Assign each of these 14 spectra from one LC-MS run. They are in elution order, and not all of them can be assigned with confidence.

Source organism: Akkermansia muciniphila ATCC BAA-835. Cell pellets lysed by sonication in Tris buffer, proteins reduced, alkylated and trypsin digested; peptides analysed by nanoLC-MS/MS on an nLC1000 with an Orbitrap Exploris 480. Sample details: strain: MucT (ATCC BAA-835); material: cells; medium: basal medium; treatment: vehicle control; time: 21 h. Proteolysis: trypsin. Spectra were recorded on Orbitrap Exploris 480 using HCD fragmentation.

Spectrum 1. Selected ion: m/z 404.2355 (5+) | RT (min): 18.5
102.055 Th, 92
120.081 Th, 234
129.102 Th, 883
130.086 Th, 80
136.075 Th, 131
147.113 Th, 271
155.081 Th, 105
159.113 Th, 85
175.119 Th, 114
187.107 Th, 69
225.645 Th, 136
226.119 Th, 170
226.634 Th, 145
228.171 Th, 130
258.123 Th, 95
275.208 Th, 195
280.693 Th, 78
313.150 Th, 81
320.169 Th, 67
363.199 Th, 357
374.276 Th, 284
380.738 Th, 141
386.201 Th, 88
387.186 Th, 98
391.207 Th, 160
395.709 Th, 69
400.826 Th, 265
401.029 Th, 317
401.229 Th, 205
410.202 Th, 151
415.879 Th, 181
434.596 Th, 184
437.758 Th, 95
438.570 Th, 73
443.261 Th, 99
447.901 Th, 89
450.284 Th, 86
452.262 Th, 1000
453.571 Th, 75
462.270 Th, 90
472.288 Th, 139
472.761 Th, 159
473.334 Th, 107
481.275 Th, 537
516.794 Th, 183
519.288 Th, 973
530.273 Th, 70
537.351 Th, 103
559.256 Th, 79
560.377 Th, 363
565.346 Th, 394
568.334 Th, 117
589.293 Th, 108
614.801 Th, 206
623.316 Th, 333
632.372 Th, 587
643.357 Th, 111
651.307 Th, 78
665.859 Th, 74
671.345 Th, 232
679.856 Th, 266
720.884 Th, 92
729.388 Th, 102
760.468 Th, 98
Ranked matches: no peptide assigned

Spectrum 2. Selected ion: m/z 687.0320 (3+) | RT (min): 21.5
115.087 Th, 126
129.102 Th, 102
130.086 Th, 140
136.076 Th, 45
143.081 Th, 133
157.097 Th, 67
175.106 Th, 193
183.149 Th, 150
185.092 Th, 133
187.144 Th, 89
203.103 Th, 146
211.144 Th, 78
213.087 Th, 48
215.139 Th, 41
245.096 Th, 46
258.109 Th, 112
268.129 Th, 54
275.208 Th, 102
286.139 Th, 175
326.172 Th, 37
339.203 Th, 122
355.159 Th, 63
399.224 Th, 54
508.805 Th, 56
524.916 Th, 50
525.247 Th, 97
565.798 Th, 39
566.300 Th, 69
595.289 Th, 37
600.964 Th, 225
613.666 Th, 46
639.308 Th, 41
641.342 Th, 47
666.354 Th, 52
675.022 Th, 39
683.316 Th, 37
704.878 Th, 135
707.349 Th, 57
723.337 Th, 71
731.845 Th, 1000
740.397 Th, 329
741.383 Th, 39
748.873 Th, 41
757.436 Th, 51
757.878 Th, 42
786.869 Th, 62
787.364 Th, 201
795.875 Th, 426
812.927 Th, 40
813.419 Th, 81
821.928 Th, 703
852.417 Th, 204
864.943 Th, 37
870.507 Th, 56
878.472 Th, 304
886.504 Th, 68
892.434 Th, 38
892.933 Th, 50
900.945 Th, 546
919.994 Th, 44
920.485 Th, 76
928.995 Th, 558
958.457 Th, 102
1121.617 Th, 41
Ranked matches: no reliable match

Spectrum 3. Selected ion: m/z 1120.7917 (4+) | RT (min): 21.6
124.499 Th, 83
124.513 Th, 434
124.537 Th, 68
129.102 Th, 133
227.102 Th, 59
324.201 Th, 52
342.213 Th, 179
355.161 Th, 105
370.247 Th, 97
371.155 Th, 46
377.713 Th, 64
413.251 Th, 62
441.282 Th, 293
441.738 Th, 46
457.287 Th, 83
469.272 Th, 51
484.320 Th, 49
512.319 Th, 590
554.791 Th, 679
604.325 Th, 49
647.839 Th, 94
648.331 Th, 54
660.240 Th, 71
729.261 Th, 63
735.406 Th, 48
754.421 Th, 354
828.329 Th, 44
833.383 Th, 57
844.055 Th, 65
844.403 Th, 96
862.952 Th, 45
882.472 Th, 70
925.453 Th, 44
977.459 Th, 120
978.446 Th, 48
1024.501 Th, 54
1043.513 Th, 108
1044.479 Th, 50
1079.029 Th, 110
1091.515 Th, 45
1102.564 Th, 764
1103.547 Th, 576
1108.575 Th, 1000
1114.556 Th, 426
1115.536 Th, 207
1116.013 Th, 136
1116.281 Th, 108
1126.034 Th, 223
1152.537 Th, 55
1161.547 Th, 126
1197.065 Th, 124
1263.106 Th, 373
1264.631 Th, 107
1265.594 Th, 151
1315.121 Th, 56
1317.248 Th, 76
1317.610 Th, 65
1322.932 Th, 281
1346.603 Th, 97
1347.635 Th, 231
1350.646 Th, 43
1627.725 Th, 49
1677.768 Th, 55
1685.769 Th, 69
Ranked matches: none found

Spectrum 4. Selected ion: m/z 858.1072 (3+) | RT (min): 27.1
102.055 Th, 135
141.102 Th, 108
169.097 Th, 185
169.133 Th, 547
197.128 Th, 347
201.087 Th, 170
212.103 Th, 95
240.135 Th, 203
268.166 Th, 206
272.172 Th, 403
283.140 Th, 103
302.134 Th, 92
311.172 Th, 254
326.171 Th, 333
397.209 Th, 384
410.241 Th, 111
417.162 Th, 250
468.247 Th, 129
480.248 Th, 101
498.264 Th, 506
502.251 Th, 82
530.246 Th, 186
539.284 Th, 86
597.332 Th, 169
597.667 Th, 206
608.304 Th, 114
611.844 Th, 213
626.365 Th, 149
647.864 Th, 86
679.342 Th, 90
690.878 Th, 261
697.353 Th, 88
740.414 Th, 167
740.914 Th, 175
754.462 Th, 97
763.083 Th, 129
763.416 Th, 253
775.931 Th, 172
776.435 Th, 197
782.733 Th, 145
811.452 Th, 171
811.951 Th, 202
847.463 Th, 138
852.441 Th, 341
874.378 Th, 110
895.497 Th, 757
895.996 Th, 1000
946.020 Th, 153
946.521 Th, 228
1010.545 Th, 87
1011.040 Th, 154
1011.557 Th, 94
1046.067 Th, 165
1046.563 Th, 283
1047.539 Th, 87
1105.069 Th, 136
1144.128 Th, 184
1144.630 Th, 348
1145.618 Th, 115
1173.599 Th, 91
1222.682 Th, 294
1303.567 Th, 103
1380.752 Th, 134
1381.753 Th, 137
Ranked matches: unassigned

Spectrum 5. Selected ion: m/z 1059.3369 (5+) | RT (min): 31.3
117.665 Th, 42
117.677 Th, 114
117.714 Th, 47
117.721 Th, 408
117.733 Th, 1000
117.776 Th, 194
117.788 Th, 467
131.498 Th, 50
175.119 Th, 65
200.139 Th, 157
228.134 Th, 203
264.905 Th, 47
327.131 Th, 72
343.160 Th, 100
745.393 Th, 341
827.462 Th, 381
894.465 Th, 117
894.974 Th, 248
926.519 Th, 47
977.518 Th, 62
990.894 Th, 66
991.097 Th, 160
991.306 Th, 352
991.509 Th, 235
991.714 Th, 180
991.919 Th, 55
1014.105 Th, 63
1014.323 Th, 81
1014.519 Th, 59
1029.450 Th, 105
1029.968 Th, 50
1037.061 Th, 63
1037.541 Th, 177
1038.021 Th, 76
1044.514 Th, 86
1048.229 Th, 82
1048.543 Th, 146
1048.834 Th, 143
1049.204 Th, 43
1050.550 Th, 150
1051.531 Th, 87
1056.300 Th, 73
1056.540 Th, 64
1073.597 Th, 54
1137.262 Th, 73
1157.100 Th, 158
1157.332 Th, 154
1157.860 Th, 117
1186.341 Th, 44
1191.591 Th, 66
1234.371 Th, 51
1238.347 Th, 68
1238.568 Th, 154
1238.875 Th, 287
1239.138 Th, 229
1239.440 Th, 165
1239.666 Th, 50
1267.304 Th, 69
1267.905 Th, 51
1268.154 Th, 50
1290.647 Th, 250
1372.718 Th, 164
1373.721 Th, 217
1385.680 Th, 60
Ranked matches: no reliable match
Part of the spectrum fits: TIDRIIDVFPSDQQSQVR, charge 2, m/z 1059.05; its peaks: y1 175.119 | y6 745.393 | b7 827.462 | y9 1044.514 | b9 1073.597 | y11 1290.647 | b12 1372.718

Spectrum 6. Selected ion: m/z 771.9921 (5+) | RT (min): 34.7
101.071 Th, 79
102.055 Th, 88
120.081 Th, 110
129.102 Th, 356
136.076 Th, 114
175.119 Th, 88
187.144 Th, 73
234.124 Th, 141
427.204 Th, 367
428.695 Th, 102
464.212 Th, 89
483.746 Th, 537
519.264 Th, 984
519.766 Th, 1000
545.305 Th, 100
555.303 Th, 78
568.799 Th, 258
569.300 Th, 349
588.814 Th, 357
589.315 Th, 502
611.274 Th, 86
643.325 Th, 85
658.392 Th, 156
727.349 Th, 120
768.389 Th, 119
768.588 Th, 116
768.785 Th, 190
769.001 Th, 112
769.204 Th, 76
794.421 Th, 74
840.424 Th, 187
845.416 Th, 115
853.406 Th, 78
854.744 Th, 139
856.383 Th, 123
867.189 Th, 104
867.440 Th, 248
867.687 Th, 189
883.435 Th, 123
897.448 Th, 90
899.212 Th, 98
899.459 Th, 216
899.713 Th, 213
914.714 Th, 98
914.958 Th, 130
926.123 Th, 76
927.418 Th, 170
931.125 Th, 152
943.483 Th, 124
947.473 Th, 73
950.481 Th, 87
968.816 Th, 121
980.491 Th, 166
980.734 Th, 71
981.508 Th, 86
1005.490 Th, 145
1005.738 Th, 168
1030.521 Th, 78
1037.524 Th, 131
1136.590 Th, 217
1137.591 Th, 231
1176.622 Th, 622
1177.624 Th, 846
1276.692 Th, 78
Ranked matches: {"YYEGLIQNFPKASPAALAEAHFLLGRAAFDQGDFK": "uncertain, 55%"}
Fragment matches:
101.071 Th, 79 imm. Q
102.055 Th, 88 imm. E
120.081 Th, 110 imm. F
129.102 Th, 356 y1-H2O
136.076 Th, 114 imm. Y
175.119 Th, 88 unknown
187.144 Th, 73 unknown
234.124 Th, 141 unknown
427.204 Th, 367 unknown
428.695 Th, 102 y7 2+
464.212 Th, 89 y8 2+
483.746 Th, 537 unknown
519.264 Th, 984 unknown
519.766 Th, 1000 unknown
545.305 Th, 100 unknown
555.303 Th, 78 unknown
568.799 Th, 258 unknown
569.300 Th, 349 unknown
588.814 Th, 357 unknown
589.315 Th, 502 unknown
611.274 Th, 86 unknown
643.325 Th, 85 unknown
658.392 Th, 156 unknown
727.349 Th, 120 unknown
768.389 Th, 119 precursor-H2O 5+
768.588 Th, 116 precursor-NH3 5+
768.785 Th, 190 precursor-NH3 5+ iso1
769.001 Th, 112 unknown
769.204 Th, 76 unknown
794.421 Th, 74 unknown
840.424 Th, 187 b15 2+
845.416 Th, 115 unknown
853.406 Th, 78 unknown
854.744 Th, 139 unknown
856.383 Th, 123 y7
867.189 Th, 104 unknown
867.440 Th, 248 unknown
867.687 Th, 189 unknown
883.435 Th, 123 unknown
897.448 Th, 90 unknown
899.212 Th, 98 unknown
899.459 Th, 216 unknown
899.713 Th, 213 unknown
914.714 Th, 98 unknown
914.958 Th, 130 unknown
926.123 Th, 76 unknown
927.418 Th, 170 y8
931.125 Th, 152 unknown
943.483 Th, 124 unknown
947.473 Th, 73 unknown
950.481 Th, 87 unknown
968.816 Th, 121 unknown
980.491 Th, 166 unknown
980.734 Th, 71 unknown
981.508 Th, 86 unknown
1005.490 Th, 145 unknown
1005.738 Th, 168 unknown
1030.521 Th, 78 unknown
1037.524 Th, 131 unknown
1136.590 Th, 217 unknown
1137.591 Th, 231 unknown
1176.622 Th, 622 unknown
1177.624 Th, 846 unknown
1276.692 Th, 78 unknown
Probable second peptide in the scan: ERMGHIELAVPVSHIWFYK, charge 3, m/z 771.41; its peaks: b5 611.274 | y4 643.325 | y7 980.491 | b9 1037.524 | b10 1136.590 | y9 1176.622

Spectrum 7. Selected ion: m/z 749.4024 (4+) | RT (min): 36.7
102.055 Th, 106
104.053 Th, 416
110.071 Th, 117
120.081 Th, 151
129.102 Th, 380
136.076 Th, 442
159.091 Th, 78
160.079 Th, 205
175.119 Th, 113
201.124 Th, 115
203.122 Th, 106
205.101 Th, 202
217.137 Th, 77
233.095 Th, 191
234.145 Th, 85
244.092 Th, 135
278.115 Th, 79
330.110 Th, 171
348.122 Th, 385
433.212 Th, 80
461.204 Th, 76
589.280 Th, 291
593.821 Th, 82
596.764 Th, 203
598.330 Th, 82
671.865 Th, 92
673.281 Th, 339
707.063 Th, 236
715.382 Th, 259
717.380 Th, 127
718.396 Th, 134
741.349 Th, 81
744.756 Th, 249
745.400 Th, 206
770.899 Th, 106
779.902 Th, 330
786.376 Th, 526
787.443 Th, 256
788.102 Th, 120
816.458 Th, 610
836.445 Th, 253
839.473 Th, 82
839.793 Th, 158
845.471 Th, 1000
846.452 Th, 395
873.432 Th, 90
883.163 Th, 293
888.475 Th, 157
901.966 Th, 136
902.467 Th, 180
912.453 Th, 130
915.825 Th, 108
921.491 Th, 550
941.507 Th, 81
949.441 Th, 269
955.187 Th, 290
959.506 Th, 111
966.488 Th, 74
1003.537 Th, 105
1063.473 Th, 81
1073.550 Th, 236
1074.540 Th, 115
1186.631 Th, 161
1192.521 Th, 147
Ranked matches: {"MTDLSSQLTLIQARLEAHSPEQTLRR": "probable, 90%"}
Modifications: none | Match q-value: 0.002
Fragment matches:
102.055 Th, 106 imm. E
104.053 Th, 416 imm. M
110.071 Th, 117 imm. H
120.081 Th, 151 unknown
129.102 Th, 380 unknown
136.076 Th, 442 unknown
159.091 Th, 78 unknown
160.079 Th, 205 unknown
175.119 Th, 113 y1
201.124 Th, 115 int. LS
203.122 Th, 106 unknown
205.101 Th, 202 a2
217.137 Th, 77 unknown
233.095 Th, 191 b2
234.145 Th, 85 unknown
244.092 Th, 135 unknown
278.115 Th, 79 unknown
330.110 Th, 171 b3-H2O
348.122 Th, 385 b3
433.212 Th, 80 a4
461.204 Th, 76 b4
589.280 Th, 291 unknown
593.821 Th, 82 unknown
596.764 Th, 203 unknown
598.330 Th, 82 unknown
671.865 Th, 92 unknown
673.281 Th, 339 unknown
707.063 Th, 236 y18 3+
715.382 Th, 259 unknown
717.380 Th, 127 unknown
718.396 Th, 134 unknown
741.349 Th, 81 unknown
744.756 Th, 249 y19 3+
745.400 Th, 206 unknown
770.899 Th, 106 b14-H2O 2+
779.902 Th, 330 b14 2+
786.376 Th, 526 unknown
787.443 Th, 256 y20 3+
788.102 Th, 120 unknown
816.458 Th, 610 y21 3+
836.445 Th, 253 b15 2+
839.473 Th, 82 unknown
839.793 Th, 158 unknown
845.471 Th, 1000 y22 3+
846.452 Th, 395 unknown
873.432 Th, 90 unknown
883.163 Th, 293 y23 3+
888.475 Th, 157 unknown
901.966 Th, 136 unknown
902.467 Th, 180 unknown
912.453 Th, 130 unknown
915.825 Th, 108 unknown
921.491 Th, 550 y24 3+
941.507 Th, 81 unknown
949.441 Th, 269 unknown
955.187 Th, 290 y25 3+
959.506 Th, 111 unknown
966.488 Th, 74 unknown
1003.537 Th, 105 unknown
1063.473 Th, 81 unknown
1073.550 Th, 236 unknown
1074.540 Th, 115 unknown
1186.631 Th, 161 unknown
1192.521 Th, 147 unknown
Probable second peptide in the scan: TREGNDLYNEMIESGVINLEKPEESK, charge 4, m/z 749.36; its peaks: y2 234.145 | y5 589.280 | y6 717.380 | b7 786.376 | b8 949.441 | y8 959.506 | b9 1063.473 | y9 1073.550 | y10 1186.631 | b10 1192.521

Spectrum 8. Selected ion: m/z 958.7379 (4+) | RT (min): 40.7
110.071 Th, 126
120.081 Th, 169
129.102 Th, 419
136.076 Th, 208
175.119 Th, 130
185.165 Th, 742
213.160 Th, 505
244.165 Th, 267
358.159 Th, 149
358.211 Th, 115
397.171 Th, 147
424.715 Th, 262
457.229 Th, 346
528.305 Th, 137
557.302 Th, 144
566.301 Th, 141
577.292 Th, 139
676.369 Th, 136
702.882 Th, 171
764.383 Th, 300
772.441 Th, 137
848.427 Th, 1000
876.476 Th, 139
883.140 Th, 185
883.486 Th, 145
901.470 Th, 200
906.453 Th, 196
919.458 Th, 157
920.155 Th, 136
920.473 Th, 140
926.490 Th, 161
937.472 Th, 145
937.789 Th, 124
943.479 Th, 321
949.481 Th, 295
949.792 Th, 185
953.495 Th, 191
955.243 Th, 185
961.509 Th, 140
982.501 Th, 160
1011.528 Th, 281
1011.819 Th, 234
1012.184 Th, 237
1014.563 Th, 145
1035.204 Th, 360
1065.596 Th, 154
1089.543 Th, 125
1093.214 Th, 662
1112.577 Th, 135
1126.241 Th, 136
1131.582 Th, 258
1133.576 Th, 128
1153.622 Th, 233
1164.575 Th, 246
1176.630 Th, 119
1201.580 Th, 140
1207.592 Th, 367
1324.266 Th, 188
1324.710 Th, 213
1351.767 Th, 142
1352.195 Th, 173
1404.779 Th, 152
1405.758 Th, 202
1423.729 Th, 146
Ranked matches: unassigned

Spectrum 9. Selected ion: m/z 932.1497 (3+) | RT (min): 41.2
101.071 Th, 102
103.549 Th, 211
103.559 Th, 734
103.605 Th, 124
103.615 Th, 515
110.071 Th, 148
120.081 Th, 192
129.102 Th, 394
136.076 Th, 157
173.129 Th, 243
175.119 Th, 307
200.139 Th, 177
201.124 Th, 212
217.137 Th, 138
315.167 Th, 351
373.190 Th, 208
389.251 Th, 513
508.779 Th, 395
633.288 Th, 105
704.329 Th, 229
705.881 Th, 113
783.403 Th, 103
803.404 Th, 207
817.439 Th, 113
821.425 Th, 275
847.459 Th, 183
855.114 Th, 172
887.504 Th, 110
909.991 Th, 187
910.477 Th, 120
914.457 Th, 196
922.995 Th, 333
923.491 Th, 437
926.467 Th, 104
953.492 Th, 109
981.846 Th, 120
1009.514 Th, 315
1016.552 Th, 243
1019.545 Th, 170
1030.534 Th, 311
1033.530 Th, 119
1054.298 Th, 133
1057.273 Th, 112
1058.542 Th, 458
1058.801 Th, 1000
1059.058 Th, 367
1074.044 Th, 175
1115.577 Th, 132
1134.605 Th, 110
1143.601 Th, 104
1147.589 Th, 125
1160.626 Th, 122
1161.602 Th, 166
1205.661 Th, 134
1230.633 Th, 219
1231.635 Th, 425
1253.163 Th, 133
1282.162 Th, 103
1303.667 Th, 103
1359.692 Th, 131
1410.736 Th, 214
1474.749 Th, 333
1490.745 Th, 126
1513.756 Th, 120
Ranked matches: no confident match
Part of the spectrum fits: LAIGYTLDELRNDITR, charge 2, m/z 932.01; its peaks: y1 175.119 | y3 389.251 | b8 847.459 | y7 887.504 | y8 1016.552 | b13 1474.749

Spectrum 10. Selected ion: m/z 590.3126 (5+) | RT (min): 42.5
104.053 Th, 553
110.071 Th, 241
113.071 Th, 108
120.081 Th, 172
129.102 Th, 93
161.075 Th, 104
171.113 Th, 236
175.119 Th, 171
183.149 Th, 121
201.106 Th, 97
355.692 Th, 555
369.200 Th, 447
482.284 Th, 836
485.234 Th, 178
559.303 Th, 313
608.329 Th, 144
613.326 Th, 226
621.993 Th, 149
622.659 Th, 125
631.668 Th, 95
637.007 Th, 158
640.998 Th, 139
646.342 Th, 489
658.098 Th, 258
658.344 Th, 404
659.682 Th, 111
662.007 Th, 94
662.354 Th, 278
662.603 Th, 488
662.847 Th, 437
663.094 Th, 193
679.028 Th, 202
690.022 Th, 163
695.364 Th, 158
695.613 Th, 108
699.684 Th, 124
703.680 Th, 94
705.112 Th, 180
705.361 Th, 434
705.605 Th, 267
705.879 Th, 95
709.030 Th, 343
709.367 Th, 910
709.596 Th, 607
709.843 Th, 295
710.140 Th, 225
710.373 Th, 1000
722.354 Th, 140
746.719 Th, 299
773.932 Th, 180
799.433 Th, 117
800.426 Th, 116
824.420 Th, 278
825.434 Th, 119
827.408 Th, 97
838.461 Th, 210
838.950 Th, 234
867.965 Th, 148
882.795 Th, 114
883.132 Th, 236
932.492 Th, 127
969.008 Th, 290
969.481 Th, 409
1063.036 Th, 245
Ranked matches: unidentified

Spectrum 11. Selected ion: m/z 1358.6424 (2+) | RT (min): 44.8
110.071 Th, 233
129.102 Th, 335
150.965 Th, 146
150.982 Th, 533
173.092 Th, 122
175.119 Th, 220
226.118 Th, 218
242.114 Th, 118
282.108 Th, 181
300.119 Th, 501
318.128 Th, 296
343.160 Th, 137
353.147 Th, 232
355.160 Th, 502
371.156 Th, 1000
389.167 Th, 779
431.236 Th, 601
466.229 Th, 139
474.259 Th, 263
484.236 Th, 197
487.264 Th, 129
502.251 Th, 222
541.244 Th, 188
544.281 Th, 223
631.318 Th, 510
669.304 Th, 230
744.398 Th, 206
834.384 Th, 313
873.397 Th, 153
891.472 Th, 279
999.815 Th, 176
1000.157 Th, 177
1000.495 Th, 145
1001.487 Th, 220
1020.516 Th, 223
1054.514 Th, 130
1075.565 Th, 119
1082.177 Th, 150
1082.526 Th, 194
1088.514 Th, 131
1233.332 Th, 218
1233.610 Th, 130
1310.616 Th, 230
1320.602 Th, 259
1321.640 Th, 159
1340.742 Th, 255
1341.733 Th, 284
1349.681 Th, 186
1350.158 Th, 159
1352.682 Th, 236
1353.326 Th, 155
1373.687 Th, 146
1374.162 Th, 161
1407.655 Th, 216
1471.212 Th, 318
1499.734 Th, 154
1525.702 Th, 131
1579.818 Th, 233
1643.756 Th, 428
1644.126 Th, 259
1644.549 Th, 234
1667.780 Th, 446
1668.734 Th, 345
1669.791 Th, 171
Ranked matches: unassigned

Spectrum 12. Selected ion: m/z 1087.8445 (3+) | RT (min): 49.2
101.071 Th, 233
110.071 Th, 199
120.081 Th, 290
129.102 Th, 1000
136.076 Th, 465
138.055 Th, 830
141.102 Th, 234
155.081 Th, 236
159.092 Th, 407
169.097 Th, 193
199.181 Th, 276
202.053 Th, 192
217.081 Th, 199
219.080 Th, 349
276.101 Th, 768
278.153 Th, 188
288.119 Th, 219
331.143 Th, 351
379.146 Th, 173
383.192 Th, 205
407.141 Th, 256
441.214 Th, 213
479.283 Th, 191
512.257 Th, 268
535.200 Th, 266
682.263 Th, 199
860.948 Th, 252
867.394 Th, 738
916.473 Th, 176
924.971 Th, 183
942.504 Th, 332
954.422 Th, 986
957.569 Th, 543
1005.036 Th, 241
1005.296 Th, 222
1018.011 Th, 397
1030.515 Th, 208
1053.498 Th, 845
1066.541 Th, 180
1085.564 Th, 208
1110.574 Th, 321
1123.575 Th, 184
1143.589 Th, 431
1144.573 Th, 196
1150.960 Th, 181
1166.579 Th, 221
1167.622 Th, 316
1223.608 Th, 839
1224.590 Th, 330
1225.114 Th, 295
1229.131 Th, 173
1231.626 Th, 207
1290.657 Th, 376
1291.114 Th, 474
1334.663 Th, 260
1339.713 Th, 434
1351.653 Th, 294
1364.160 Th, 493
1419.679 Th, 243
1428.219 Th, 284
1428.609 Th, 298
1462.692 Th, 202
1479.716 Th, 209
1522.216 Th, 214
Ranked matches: no peptide assigned

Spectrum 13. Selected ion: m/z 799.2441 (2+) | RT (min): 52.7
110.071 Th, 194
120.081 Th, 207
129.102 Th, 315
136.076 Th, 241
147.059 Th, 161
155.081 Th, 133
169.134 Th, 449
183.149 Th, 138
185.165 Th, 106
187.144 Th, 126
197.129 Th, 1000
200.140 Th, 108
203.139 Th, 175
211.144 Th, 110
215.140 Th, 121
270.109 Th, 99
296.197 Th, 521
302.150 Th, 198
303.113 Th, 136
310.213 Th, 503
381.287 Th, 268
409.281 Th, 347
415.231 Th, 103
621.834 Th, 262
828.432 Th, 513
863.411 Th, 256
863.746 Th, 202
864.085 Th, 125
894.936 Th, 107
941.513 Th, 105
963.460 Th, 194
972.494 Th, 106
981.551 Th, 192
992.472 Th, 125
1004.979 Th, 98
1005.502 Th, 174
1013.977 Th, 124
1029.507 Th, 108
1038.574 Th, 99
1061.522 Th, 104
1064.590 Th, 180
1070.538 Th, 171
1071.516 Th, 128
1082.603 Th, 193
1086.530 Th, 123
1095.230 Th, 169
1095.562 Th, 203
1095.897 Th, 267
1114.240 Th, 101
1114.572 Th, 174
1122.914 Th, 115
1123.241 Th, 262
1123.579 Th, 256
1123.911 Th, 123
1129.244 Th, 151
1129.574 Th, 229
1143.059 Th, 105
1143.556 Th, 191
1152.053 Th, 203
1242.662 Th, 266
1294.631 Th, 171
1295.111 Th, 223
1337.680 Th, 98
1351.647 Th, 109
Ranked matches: none found

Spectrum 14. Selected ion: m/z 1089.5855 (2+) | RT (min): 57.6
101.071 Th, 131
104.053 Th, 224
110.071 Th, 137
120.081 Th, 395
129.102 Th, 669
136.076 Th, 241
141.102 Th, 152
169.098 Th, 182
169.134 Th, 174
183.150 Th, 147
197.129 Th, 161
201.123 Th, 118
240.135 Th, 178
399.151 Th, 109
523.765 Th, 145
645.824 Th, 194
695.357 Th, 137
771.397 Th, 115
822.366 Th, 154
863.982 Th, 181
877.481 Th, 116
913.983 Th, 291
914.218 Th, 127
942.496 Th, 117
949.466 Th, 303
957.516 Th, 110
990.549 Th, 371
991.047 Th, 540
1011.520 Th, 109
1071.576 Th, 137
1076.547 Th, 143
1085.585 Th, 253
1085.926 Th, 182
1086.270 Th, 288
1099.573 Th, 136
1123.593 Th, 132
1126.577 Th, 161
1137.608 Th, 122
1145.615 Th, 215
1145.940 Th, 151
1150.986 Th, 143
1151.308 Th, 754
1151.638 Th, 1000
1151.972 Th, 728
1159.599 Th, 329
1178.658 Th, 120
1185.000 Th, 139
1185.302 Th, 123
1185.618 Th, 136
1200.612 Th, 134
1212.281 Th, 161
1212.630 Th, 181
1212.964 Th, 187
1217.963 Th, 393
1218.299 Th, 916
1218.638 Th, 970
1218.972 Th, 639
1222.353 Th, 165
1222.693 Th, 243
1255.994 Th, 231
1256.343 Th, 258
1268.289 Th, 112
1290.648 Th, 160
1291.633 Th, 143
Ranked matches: unidentified